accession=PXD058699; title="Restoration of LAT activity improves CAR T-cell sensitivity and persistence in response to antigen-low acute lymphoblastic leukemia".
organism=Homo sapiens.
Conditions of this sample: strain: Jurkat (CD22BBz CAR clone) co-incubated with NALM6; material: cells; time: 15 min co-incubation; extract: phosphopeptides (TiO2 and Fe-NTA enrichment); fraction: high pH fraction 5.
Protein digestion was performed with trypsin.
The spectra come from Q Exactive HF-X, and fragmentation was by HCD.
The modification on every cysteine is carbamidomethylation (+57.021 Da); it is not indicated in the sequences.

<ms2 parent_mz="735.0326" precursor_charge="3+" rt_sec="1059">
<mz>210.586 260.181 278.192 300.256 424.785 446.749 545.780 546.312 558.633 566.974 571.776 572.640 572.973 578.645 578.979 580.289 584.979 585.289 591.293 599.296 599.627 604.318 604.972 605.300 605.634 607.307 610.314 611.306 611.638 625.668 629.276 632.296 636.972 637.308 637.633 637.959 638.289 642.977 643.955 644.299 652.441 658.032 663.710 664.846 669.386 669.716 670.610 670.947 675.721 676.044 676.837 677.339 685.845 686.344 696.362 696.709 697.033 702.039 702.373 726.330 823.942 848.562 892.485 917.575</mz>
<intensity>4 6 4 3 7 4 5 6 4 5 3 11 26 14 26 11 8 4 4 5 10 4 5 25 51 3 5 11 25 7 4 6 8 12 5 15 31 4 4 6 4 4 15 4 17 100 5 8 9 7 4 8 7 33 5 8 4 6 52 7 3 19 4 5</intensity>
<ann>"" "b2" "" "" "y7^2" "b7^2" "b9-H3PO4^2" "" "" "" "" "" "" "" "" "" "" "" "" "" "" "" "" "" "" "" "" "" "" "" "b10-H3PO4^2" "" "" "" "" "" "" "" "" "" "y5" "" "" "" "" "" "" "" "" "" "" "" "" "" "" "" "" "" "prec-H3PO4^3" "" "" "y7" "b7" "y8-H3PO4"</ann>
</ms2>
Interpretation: R[+6.0201]PNK[+4.0251]QEES[+79.9663]ES[+79.9663]PVER[+6.0201]PLK[+4.0251]
Conf.: 0.70
Measured neutral mass: 2202.076 Da